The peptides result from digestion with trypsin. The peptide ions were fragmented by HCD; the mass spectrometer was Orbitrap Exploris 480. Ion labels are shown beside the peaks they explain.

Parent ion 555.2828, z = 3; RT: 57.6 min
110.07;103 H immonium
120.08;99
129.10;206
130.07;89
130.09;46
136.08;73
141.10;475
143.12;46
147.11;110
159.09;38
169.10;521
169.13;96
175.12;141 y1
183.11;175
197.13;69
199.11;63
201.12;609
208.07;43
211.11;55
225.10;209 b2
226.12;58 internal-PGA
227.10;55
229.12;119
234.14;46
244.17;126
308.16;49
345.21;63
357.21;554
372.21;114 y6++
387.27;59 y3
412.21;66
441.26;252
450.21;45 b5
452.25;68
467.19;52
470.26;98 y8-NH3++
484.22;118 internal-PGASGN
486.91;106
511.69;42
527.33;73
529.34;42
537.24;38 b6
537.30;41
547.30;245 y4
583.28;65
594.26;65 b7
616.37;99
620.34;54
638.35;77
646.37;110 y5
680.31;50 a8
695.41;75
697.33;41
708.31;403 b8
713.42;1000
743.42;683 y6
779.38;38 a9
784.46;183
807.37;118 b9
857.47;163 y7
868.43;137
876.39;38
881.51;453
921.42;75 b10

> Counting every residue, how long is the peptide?
Number of residues: 16.

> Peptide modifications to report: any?
Reportable modification: yes; carbamidomethylation on C13.

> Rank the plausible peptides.
SHPGASGNVNPVC[Carbamidomethyl]IVR (confidence 0.99)

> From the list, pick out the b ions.
b2, b5, b6, b7, b8, b9 and b10.